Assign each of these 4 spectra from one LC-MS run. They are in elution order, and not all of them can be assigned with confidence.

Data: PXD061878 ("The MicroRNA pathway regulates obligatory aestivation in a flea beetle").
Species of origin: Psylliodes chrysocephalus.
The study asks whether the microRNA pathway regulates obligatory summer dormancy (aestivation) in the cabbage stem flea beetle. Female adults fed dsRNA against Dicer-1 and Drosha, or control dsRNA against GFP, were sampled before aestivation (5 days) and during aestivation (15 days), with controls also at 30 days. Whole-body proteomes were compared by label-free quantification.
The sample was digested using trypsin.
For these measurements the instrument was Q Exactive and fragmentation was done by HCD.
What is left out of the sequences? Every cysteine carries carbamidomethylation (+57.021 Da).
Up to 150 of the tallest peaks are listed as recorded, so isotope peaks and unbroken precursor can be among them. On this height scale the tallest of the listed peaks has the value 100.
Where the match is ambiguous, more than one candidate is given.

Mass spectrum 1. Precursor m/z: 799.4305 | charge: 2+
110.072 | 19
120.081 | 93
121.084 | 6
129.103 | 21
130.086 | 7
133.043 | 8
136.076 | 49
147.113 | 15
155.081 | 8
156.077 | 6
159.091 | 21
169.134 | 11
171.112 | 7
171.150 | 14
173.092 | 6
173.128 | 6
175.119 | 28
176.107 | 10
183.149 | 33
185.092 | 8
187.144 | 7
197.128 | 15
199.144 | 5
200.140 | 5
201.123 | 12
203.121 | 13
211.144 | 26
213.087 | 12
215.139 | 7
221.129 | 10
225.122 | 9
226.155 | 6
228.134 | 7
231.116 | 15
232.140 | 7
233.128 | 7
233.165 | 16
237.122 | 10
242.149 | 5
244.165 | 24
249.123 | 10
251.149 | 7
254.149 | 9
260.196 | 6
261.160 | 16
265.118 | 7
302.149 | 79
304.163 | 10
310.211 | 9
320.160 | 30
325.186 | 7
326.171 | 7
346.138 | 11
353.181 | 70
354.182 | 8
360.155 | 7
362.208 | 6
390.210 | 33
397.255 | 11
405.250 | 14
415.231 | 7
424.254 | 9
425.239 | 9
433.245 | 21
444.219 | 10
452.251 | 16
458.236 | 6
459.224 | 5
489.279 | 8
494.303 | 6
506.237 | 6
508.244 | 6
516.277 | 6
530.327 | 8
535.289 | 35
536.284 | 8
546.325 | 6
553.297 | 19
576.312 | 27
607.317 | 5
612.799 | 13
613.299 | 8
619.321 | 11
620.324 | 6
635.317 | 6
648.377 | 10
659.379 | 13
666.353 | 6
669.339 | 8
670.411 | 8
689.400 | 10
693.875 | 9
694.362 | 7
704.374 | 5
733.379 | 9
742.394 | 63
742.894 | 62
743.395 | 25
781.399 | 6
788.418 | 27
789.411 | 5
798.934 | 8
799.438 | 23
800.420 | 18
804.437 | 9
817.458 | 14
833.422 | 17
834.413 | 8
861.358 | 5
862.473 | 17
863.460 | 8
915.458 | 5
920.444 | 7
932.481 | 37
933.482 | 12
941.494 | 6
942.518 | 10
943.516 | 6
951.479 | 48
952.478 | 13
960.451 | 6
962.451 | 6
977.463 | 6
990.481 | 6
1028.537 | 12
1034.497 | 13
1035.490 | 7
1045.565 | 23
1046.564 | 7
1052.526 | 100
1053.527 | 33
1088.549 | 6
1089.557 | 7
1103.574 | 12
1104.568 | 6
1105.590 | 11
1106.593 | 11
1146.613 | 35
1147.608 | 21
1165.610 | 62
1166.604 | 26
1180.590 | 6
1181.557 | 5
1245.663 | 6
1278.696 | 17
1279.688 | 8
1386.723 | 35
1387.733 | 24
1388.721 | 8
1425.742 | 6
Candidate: ATFLLTYEELLER
Estimated probability: 90%
Other contenders: none
Explained peaks: 120.08: imm F, 121.08: imm F M+1, 136.08: imm Y, 155.08: b2-18, 173.09: b2, 175.12: y1, 302.15: b3-18, 304.16: y2, 320.16: b3, 362.21: internal TFL, 405.25: a4, 415.23: b4-18, 433.25: b4, 530.33: y4, 546.33: b5, 659.38: y5, 704.37: y11-18^2+, 788.42: y6, 951.48: y7, 952.48: y7 M+1, 1052.53: y8, 1053.53: y8 M+1, 1165.61: y9, 1166.60: y9 M+1, 1278.70: y10

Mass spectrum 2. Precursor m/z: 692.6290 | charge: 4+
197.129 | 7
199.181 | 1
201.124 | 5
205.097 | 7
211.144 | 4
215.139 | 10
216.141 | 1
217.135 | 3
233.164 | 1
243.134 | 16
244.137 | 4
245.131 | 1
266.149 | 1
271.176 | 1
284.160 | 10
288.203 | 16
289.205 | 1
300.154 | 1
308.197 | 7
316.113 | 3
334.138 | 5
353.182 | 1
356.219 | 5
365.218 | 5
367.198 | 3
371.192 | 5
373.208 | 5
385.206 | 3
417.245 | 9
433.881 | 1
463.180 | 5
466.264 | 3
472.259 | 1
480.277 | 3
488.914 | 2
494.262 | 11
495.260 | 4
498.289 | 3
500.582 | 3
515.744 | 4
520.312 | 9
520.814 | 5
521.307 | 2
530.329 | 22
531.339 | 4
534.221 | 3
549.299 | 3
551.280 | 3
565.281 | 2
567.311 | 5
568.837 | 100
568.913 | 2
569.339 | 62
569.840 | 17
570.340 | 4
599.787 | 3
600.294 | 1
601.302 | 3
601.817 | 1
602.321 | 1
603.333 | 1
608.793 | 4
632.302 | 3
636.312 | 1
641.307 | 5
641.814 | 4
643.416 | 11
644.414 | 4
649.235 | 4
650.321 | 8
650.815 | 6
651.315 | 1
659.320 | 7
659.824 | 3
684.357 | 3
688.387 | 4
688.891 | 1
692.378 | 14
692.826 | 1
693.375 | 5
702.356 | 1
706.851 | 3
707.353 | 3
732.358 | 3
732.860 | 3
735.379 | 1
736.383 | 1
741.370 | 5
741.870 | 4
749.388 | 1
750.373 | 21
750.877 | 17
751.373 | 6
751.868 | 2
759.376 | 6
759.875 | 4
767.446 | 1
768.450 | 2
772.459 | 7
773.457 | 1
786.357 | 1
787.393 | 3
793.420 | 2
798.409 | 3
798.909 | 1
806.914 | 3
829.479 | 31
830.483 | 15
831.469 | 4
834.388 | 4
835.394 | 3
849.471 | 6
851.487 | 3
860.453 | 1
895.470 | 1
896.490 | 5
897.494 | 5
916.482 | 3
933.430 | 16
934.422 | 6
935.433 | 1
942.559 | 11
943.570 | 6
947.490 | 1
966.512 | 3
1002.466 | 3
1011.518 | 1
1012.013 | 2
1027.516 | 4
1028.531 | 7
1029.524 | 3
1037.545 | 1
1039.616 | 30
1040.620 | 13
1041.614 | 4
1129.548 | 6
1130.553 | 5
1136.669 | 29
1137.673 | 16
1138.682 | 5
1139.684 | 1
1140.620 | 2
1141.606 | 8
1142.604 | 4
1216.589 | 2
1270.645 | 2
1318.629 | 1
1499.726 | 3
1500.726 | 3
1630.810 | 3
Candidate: FGEEADGKVPVSTISIPPLGEILELR via the M+1 peak
Estimated probability: 99%
Other contenders: none
Explained peaks: 197.13: internal VP, 201.12: internal IS, 205.10: b2, 211.14: internal IP, 215.14: internal TI, 216.14: internal TI M+1, 243.13: internal EI, 244.14: internal EI M+1, 266.15: internal PVS-18, 271.18: y2-17, 284.16: internal PVS, 288.20: y2, 289.21: y2 M+1, 300.15: internal LGE, 308.20: internal IPP, 316.11: internal GEE, 334.14: b3, 356.22: internal EIL, 365.22: internal PPLG, 385.21: internal PVST, 417.25: y3, 463.18: b4, 494.26: internal PPLGE, 498.29: internal PVSTI, 515.74: b10^2+, 520.31: y9^2+, 520.81: y9^2+ M+1, 530.33: y4, 534.22: b5, 565.28: b11^2+, 568.84: y10^2+, 569.34: y10^2+ M+1, 569.84: y10^2+ M+2, 570.34: y10^2+ M+3, 599.79: b12-18^2+, 600.29: b12-18^2+ M+1, 608.79: b12^2+, 643.42: y5, 644.41: y5 M+1, 650.32: b13-18^2+, 650.82: b13-17^2+, 651.32: b13-17^2+ M+1, 659.32: b13^2+, 659.82: b13^2+ M+1, 692.38: parent^4+, 706.85: b14-18^2+, 707.35: b14-18^2+ M+1, 750.37: b15-18^2+, 750.88: b15-18^2+ M+1, 751.37: b15-18^2+ M+2, 751.87: b15-18^2+ M+3, 759.38: b15^2+, 759.88: b15^2+ M+1, 767.45: y14-17^2+, 772.46: y6, 773.46: y6 M+1, 806.91: b16-18^2+, 829.48: y7, 830.48: y7 M+1, 933.43: b9, 942.56: y8, 943.57: y8 M+1, 1039.62: y9, 1040.62: y9 M+1, 1129.55: b11, 1130.55: b11 M+1, 1136.67: y10, 1137.67: y10 M+1, 1138.68: y10 M+2, 1139.68: y10 M+3, 1216.59: b12, 1499.73: b15-18, 1500.73: b15-18 M+1, 1630.81: b16

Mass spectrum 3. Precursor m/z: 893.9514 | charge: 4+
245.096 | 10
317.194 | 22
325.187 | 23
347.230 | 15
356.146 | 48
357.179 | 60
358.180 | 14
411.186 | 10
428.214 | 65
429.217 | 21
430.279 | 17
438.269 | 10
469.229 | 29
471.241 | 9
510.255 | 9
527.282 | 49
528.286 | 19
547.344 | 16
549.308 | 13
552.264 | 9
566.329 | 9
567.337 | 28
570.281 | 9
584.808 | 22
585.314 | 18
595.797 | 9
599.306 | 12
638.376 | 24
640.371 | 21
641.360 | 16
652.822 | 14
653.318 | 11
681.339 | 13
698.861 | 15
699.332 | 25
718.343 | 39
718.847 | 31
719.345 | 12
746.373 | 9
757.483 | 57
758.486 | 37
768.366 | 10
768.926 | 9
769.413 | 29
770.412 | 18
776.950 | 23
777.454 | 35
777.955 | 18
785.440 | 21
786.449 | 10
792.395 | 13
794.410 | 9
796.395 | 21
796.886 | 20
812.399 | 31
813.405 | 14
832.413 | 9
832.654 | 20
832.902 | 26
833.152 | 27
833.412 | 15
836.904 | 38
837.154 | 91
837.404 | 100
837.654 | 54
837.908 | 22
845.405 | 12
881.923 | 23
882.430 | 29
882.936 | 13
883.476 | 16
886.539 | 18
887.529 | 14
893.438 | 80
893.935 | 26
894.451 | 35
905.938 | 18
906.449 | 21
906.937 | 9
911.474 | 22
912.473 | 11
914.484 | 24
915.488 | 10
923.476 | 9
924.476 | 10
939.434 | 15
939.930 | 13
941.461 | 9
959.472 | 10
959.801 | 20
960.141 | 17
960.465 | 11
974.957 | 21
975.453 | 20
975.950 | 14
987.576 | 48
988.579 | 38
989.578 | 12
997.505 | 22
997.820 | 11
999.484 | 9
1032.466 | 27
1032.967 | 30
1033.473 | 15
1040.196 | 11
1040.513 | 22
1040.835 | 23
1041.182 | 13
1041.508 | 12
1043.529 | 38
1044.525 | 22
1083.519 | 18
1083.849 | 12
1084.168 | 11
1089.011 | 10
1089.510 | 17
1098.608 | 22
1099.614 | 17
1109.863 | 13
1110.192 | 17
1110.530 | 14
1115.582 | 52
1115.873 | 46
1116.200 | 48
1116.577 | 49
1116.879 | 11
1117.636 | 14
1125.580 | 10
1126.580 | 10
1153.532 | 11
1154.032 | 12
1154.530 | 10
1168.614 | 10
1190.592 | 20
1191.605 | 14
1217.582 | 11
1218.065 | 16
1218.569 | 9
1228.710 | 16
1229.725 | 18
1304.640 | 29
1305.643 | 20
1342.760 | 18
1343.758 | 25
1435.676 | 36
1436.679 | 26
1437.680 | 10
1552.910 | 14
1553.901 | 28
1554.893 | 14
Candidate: LLPEELTEIVKEIDADGNGVMNFEEFAHLAAR via the M+2 peak
Estimated probability: 99%
Other contenders: none
Explained peaks: 317.19: y3, 356.15: internal PEE, 430.28: y4, 469.23: internal LPEE, 567.34: y5, 570.28: internal PEELT, 595.80: y10^2+, 638.38: y6, 652.82: y11^2+, 653.32: y11^2+ M+1, 718.34: y12^2+, 718.85: y12^2+ M+1, 719.35: y12^2+ M+2, 785.44: y7, 786.45: y7 M+1, 796.40: y14^2+, 836.90: y30^4+, 837.15: y30^4+ M+1, 837.40: y30^4+ M+2, 837.65: y30^4+ M+3, 881.92: y16^2+, 882.43: y16^2+ M+1, 882.94: y16^2+ M+2, 914.48: y8, 915.49: y8 M+1, 924.48: b17-18^2+, 939.43: y17^2+, 939.93: y17^2+ M+1, 959.47: y26^3+, 959.80: y26^3+ M+1, 960.14: y26^3+ M+2, 974.96: y18^2+, 975.45: y18^2+ M+1, 975.95: y18^2+ M+2, 1032.47: y19^2+, 1032.97: y19^2+ M+1, 1033.47: y19^2+ M+2, 1043.53: y9, 1044.53: y9 M+1, 1089.01: y20^2+, 1089.51: y20^2+ M+1, 1125.58: b21-17^2+, 1153.53: y21^2+, 1154.03: y21^2+ M+1, 1154.53: y21^2+ M+2, 1190.59: y10, 1191.61: y10 M+1, 1217.58: y22^2+, 1304.64: y11, 1305.64: y11 M+1, 1435.68: y12, 1436.68: y12 M+1, 1437.68: y12 M+2

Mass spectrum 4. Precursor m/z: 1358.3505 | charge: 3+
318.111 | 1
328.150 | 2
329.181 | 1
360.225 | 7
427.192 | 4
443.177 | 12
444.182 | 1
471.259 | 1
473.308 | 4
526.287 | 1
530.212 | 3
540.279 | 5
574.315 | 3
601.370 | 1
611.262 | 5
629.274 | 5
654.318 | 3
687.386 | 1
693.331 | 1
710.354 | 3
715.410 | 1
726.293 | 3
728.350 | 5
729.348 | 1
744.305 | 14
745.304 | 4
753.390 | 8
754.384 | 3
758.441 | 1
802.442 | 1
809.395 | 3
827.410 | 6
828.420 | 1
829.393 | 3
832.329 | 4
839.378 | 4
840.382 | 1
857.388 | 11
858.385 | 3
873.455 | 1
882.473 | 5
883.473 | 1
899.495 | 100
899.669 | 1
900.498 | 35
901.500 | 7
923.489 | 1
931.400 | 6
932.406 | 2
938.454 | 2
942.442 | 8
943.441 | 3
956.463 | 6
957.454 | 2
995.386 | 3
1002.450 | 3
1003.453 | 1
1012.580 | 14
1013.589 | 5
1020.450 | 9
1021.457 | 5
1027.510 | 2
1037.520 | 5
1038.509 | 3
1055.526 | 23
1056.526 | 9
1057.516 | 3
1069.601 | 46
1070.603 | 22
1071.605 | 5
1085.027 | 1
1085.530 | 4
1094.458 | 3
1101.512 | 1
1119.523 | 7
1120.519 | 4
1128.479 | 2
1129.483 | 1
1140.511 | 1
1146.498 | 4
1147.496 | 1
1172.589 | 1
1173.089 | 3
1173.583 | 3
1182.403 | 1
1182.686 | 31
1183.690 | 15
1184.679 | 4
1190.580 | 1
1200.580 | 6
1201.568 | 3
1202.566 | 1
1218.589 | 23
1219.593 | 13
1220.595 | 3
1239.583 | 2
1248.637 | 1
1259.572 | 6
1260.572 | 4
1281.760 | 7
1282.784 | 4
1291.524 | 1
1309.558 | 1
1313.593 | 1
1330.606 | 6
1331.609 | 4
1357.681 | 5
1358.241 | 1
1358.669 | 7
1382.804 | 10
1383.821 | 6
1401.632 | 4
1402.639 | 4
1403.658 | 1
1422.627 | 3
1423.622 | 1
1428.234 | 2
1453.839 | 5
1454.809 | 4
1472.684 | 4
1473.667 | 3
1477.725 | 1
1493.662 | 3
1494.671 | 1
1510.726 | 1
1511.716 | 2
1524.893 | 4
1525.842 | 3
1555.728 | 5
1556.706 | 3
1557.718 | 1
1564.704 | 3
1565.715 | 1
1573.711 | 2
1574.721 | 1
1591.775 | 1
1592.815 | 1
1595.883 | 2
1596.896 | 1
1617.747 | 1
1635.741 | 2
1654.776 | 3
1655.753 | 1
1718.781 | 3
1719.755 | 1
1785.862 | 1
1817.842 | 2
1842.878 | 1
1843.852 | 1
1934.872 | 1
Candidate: VVPTEDSVDIYPSSQ(+0.98)WMDVSQLAAATVLGIPSNQINVK
Estimated probability: 50%
Other contenders: VVPTEDSVDIYPSSQWMDVSQ(+0.98)LAAATVLGIPSNQINVK (confidence 35%); anything else (confidence 15%)
Explained peaks for the first candidate: 328.15: internal PTE, 329.18: internal SQL, 360.23: y3, 427.19: internal PSNQ, 443.18: internal PTED, 444.18: internal PTED M+1, 473.31: y4, 526.29: b5, 530.21: internal PTEDS, 540.28: internal PSNQI, 601.37: y5, 629.27: internal PTEDSV, 654.32: internal PSNQIN, 715.41: y6, 728.35: b7, 729.35: b7 M+1, 802.44: y7, 827.41: b8, 828.42: b8 M+1, 882.47: y8-17, 883.47: y8-17 M+1, 899.50: y8, 900.50: y8 M+1, 901.50: y8 M+2, 942.44: b9, 943.44: b9 M+1, 1012.58: y9, 1013.59: y9 M+1, 1037.52: b10-18, 1055.53: b10, 1056.53: b10 M+1, 1069.60: y10, 1070.60: y10 M+1, 1071.61: y10 M+2, 1182.69: y11, 1183.69: y11 M+1, 1200.58: b11-18, 1218.59: b11, 1219.59: b11 M+1, 1220.60: b11 M+2, 1281.76: y12, 1382.80: y13, 1428.23: y27^2+, 1453.84: y14